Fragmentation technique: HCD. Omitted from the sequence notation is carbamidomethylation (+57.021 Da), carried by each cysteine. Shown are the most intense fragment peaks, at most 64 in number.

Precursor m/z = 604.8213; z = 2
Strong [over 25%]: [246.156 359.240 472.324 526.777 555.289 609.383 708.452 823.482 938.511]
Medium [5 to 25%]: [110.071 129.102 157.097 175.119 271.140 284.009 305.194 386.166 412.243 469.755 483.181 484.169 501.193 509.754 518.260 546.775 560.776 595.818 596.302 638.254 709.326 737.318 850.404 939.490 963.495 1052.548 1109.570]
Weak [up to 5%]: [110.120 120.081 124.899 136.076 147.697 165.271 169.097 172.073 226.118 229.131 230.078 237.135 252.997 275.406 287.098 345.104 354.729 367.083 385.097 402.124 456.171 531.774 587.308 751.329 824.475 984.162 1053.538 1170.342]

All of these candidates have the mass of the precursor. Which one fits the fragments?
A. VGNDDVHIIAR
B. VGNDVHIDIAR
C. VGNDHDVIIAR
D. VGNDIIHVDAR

A, that is, VGNDDVHIIAR. b and y ions with a match: 23 for A, 16 for B, 19 for C and 14 for D.

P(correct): 0.99
Fragment assignments:
110.07: H immonium
129.10: a2
157.10: b2
172.07: internal-GN
175.12: y1
229.13: y2-NH3
230.08: internal-ND
237.14: internal-VH
246.16: y2
271.14: b3
287.10: internal-GND
305.19: y5(2+)
345.10: internal-NDD
354.73: y6(2+)
359.24: y3
386.17: b4
402.12: internal-GNDD
412.24: y7(2+)
469.76: y8(2+)
472.32: y4
483.18: b5-H2O
484.17: b5-NH3
501.19: b5
518.26: y9-NH3(2+)
526.78: y9(2+)
546.78: y10-NH3(2+)
555.29: y10(2+)
595.82: precursor-H2O(2+)
609.38: y5
708.45: y6
709.33: a7
737.32: b7
823.48: y7
850.40: b8
938.51: y8
963.50: b9
1052.55: y9
1109.57: y10